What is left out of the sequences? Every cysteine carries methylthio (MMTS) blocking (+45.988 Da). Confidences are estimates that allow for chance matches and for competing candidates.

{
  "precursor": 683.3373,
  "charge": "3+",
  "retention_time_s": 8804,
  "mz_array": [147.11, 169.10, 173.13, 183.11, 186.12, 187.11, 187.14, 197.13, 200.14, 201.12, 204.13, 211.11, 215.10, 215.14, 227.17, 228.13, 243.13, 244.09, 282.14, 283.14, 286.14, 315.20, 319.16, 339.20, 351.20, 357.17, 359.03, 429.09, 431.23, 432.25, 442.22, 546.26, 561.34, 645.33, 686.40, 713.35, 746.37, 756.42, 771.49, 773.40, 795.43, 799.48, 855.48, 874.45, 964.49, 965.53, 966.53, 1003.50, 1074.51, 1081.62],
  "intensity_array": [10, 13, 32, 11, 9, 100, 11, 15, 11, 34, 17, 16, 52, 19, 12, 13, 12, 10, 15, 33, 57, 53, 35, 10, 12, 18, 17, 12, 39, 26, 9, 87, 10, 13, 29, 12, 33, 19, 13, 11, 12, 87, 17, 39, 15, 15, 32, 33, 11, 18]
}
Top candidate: DVAALNEFNAETNNILDGK
Posterior probability: 0.99
Modifications: none; Calculated monoisotopic mass: 2046.9858 Da; Intensity explained: 34%; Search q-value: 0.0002; Protein match: Antiviral helicase SKI2 (SKI2, P35207); Protein positions: 999-1017; Species: Saccharomyces cerevisiae; Precursor neutral mass: 2046.990 Da
Peak labels: 147.11 -> y1, 186.12 -> y2-H2O, 187.11 -> a2, 204.13 -> y2, 215.10 -> b2, 286.14 -> b3, 319.16 -> y3, 357.17 -> b4, 432.25 -> y4, 713.35 -> b7, 773.40 -> y7, 874.45 -> y8, 1003.50 -> y9

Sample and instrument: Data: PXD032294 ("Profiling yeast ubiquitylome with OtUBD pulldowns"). Organism(s): Saccharomyces cerevisiae. Proteins were cut into peptides with trypsin. Data were collected on Q Exactive.